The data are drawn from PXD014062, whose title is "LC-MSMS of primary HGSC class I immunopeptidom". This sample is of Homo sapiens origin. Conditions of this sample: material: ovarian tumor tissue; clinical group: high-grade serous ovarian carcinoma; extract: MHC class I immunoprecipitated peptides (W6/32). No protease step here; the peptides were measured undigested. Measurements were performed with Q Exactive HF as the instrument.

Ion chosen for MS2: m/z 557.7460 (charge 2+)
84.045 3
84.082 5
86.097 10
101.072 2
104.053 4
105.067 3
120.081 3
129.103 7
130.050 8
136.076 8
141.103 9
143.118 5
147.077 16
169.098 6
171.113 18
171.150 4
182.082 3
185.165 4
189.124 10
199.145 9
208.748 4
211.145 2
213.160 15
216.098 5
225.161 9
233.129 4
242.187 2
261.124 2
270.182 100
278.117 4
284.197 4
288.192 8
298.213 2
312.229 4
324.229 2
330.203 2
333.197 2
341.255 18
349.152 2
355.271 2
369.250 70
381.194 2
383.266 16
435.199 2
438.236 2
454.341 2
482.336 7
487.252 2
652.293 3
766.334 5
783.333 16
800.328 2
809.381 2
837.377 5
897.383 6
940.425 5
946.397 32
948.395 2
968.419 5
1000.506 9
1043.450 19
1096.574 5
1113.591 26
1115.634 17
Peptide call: APYMRSMMQ
Assignment confidence: 0.99
Also possible: none
Modifications: none
Molecular formula: C46H75N13O13S3
Calculated monoisotopic mass: 1113.4769 Da
Precursor error: +0.5 ppm
Explained intensity: 26%
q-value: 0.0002
Residues whose order the peaks leave open: R5-M7
What each peak is:
84.045 3 Q-NH3 immonium
84.082 5 ?
86.097 10 ?
101.072 2 Q immonium
104.053 4 M immonium
105.067 3 ?
120.081 3 ?
129.103 7 ?
130.050 8 y1-NH3+
136.076 8 Y immonium
141.103 9 a2+
143.118 5 ?
147.077 16 y1+
169.098 6 b2+
171.113 18 ?
171.150 4 ?
182.082 3 ?
185.165 4 ?
189.124 10 ?
199.145 9 ?
208.748 4 ?
211.145 2 ?
213.160 15 ?
216.098 5 ?
225.161 9 ?
233.129 4 ?
242.187 2 ?
261.124 2 ?
270.182 100 ?
278.117 4 y2+
284.197 4 ?
288.192 8 ?
298.213 2 ?
312.229 4 ?
324.229 2 ?
330.203 2 ?
333.197 2 ?
341.255 18 ?
349.152 2 ?
355.271 2 ?
369.250 70 ?
381.194 2 ?
383.266 16 ?
435.199 2 ?
438.236 2 ?
454.341 2 ?
482.336 7 ?
487.252 2 ?
652.293 3 y5+
766.334 5 int. PYMRSM
783.333 16 y6+
800.328 2 ?
809.381 2 a7+
837.377 5 b7+
897.383 6 ?
940.425 5 a8+
946.397 32 y7+
948.395 2 ?
968.419 5 b8+
1000.506 9 ?
1043.450 19 y8+
1096.574 5 ?
1113.591 26 ?
1115.634 17 ?